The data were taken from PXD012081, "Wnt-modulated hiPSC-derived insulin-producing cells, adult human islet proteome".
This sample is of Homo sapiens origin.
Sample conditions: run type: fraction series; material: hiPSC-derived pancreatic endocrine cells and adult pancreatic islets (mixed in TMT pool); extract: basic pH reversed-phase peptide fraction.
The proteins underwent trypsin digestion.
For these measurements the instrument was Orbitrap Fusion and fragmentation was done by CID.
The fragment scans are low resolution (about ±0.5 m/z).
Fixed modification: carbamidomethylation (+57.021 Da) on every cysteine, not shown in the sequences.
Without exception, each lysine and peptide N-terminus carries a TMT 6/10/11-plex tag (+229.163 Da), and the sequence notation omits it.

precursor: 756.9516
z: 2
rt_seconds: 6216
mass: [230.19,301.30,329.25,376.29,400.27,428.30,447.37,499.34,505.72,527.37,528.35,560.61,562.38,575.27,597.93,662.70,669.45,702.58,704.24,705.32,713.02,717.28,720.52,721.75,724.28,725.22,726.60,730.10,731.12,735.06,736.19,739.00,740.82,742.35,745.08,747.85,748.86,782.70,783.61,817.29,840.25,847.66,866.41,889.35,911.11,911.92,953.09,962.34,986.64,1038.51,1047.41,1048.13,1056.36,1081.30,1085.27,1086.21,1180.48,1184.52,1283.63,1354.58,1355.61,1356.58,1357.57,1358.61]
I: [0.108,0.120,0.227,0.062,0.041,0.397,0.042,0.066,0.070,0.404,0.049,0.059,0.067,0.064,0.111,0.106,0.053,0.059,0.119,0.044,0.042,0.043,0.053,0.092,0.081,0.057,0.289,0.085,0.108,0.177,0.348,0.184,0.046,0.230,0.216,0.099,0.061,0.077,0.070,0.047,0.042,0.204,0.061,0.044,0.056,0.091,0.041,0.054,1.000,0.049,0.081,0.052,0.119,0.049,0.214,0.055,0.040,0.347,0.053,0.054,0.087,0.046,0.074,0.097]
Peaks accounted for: y9 at 889.35; y10 at 986.64; y12 at 1184.52; b1 at 329.25; b2 at 428.30; b3 at 527.37; b6 at 866.41; y8-H2O at 742.35; a1 at 301.30; a2 at 400.27; a3 at 499.34; prec-H2O(2+) at 747.85; b3 iso1 at 528.35
What it could be:
  VVVPELSAGVASR	0.99
Modified residues: only the fixed ones; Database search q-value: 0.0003; Protein's organism: Homo sapiens; Order not fixed by the main ion series: E5-L6, S7-R13